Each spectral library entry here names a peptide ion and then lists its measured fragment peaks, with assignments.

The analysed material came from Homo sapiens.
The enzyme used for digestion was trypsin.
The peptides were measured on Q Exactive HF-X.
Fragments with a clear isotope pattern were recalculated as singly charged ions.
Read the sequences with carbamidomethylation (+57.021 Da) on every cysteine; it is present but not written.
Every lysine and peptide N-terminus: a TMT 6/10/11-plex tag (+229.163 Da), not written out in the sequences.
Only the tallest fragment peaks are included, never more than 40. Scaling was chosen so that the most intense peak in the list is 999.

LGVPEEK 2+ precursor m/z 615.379
1) 230.171 999 [tag ion]
2) 1229.751 619 [precursor]
3) 731.416 461 [y4]
4) 400.277 340 [b2]
5) 499.345 260 [b3]
6) 110.072 224
7) 471.350 215 [a3]
8) 1074.632 212
9) 376.277 211 [y1]
10) 1071.657 179
11) 175.119 177
12) 343.255 129 [b1]
13) 588.300 126
14) 859.578 109
15) 587.381 104
16) 315.260 104 [a1]
17) 505.320 103 [y2]
18) 317.203 99
19) 887.506 92 [y6]
20) 1072.624 89
21) 673.447 88
22) 502.292 86
23) 445.262 84
24) 560.304 84
25) 429.267 80
26) 120.081 76
27) 173.150 72
28) 188.160 68
29) 358.230 67
30) 530.315 55
31) 176.160 54
32) 402.220 51
33) 136.076 49
34) 756.390 48
35) 558.347 48
36) 576.298 48
37) 574.288 45
38) 429.791 44
39) 186.154 44
40) 501.288 39
Probability correct: 98%